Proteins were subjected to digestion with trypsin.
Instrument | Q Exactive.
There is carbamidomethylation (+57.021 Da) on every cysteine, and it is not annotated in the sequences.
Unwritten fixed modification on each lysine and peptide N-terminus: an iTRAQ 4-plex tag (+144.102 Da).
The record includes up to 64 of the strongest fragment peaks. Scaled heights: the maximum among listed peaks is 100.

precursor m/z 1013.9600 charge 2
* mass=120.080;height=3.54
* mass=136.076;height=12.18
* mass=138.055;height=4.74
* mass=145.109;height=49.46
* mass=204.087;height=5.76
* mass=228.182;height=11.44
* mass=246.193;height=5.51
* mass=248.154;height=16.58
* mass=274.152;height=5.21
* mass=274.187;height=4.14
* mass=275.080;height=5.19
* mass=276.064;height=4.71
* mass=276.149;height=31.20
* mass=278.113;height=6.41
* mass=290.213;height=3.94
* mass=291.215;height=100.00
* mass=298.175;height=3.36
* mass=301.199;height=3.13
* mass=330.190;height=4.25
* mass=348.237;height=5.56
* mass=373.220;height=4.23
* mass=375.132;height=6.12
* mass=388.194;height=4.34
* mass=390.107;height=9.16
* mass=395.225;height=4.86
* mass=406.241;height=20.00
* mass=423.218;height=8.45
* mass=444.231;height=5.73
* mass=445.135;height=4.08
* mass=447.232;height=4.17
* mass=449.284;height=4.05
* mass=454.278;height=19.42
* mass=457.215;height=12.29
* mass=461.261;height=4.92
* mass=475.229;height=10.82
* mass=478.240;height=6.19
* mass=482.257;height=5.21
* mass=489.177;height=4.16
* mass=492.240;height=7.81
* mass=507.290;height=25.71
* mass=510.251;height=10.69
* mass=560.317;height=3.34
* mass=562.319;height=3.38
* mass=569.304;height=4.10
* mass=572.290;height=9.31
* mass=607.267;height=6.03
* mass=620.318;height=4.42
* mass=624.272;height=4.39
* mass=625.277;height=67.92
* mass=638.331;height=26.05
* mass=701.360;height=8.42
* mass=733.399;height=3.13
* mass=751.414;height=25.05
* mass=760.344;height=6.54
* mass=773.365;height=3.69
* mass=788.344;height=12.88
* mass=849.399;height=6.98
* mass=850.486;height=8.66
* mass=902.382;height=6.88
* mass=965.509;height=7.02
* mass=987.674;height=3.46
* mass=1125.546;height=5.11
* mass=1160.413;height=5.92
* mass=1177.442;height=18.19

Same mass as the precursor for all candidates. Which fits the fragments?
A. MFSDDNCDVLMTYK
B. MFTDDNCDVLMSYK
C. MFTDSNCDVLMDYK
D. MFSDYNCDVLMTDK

Candidate D.

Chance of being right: 99%
Peaks accounted for: immonium F = 120.080, immonium Y = 136.076, cleaved tag = 145.109, a1 = 248.154, y1-NH3 = 274.187, int. NC = 275.080, int. CD = 276.064, b1 = 276.149, int. YN = 278.113, y1 = 291.215, int. CDV = 375.132, int. NCD = 390.107, a2 = 395.225, y2 = 406.241, b2 = 423.218, a3 = 482.257, int. NCDV = 489.177, b3-H2O = 492.240, y3 = 507.290, b3 = 510.251, b4-H2O = 607.267, y4-H2O = 620.318, b4 = 625.277, y4 = 638.331, y5-H2O = 733.399, y5 = 751.414, a5 = 760.344, b5 = 788.344, y6 = 850.486, b6 = 902.382, y7 = 965.509, y8 = 1125.546, b8-NH3 = 1160.413, b8 = 1177.442